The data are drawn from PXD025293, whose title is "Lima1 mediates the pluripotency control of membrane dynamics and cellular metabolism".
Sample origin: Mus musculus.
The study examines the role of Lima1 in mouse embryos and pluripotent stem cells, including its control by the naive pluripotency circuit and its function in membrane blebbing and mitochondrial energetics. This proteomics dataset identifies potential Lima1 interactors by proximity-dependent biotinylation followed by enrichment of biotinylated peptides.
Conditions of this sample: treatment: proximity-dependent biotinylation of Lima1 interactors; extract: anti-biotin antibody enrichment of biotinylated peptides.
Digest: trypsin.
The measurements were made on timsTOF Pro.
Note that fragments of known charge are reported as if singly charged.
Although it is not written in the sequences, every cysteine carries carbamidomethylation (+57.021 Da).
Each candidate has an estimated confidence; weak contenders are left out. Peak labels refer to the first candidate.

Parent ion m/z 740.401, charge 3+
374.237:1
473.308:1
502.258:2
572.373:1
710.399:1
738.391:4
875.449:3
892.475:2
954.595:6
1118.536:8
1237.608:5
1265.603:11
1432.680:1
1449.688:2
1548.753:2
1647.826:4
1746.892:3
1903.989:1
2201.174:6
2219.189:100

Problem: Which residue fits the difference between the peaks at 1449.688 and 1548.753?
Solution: Taking the difference yields 99.065, in agreement with valine (V), residue mass 99.068.

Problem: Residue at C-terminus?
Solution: Residue: lysine (K).

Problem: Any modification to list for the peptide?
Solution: No modifications to list.

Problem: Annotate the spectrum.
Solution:
2219.189	precursor
1265.603	b10
1118.536	b9
954.595	y10
1237.608	a10
738.391	b6
1647.826	b14
875.449	b7
1746.892	b15
502.258	b8++
1548.753	b13
1449.688	b12
572.373	y6
473.308	y5
710.399	a6
374.237	y4

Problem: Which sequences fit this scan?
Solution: RTFYGLHQDFPSVVVVGLGK (0.99)

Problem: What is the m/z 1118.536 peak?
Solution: m/z 1118.536 is b9: the first 9 residues (RTFYGLHQD), charge 1+.

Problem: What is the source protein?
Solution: Cytosol aminopeptidase (Lap3, Q9CPY7), residues 84 to 103.

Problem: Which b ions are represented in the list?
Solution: b6, b7, b8, b9, b10, b12, b13, b14 and b15.